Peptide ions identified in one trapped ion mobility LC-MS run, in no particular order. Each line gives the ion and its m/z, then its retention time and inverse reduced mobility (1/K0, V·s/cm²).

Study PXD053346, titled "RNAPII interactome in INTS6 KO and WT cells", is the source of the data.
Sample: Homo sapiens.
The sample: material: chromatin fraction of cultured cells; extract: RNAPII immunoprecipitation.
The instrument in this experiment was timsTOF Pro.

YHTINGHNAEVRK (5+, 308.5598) RT 5.8 min; 1/K0 = 0.661
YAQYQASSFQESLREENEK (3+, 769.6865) RT 20.0 min; 1/K0 = 0.946
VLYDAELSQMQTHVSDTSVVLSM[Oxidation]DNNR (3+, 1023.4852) RT 30.8 min; 1/K0 = 1.203
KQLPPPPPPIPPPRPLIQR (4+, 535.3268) RT 23.5 min; 1/K0 = 0.832
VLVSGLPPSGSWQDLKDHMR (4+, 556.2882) RT 28.7 min; 1/K0 = 0.835
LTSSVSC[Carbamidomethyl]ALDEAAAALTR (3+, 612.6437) RT 41.0 min; 1/K0 = 0.865
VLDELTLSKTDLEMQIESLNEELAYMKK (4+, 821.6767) RT 42.6 min; 1/K0 = 1.014
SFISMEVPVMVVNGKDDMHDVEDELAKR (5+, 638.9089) RT 36.8 min; 1/K0 = 0.877
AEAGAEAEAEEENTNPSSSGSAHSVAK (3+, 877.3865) RT 11.2 min; 1/K0 = 0.950
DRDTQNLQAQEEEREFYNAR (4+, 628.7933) RT 18.5 min; 1/K0 = 0.856
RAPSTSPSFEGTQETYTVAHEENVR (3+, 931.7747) RT 17.8 min; 1/K0 = 1.029
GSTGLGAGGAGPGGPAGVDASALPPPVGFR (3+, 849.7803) RT 32.3 min; 1/K0 = 0.962
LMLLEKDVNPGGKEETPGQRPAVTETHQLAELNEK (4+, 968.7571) RT 22.6 min; 1/K0 = 0.997
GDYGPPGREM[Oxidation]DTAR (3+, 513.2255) RT 9.2 min; 1/K0 = 0.762
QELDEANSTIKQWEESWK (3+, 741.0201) RT 32.6 min; 1/K0 = 0.878
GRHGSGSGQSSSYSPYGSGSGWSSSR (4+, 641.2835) RT 12.9 min; 1/K0 = 0.877
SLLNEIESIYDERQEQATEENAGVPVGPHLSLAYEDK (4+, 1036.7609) RT 41.0 min; 1/K0 = 0.926
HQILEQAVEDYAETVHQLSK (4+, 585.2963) RT 34.9 min; 1/K0 = 0.832
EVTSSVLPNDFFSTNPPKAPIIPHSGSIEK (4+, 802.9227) RT 32.0 min; 1/K0 = 1.013
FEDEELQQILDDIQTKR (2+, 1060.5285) RT 40.9 min; 1/K0 = 1.186
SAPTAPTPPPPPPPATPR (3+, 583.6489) RT 18.3 min; 1/K0 = 0.901
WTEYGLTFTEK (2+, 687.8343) RT 29.3 min; 1/K0 = 0.953
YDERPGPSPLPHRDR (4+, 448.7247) RT 9.7 min; 1/K0 = 0.783
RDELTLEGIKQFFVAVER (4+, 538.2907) RT 41.5 min; 1/K0 = 0.796
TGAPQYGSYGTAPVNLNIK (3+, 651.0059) RT 26.9 min; 1/K0 = 0.919
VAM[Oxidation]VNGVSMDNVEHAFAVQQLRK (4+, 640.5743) RT 28.7 min; 1/K0 = 0.894
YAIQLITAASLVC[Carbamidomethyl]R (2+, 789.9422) RT 38.0 min; 1/K0 = 1.037
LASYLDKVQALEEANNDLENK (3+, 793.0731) RT 30.3 min; 1/K0 = 1.027
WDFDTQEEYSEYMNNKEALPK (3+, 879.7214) RT 30.1 min; 1/K0 = 1.068
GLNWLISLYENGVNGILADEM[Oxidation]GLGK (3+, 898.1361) RT 42.9 min; 1/K0 = 1.099
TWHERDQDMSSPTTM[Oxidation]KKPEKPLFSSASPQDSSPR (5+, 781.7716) RT 14.0 min; 1/K0 = 0.967
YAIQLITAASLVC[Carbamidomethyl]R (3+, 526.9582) RT 38.0 min; 1/K0 = 0.843
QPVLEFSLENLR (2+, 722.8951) RT 36.6 min; 1/K0 = 1.005
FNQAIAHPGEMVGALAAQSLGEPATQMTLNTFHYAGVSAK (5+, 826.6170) RT 39.7 min; 1/K0 = 1.067
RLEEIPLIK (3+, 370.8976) RT 23.8 min; 1/K0 = 0.681
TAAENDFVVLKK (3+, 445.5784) RT 18.6 min; 1/K0 = 0.723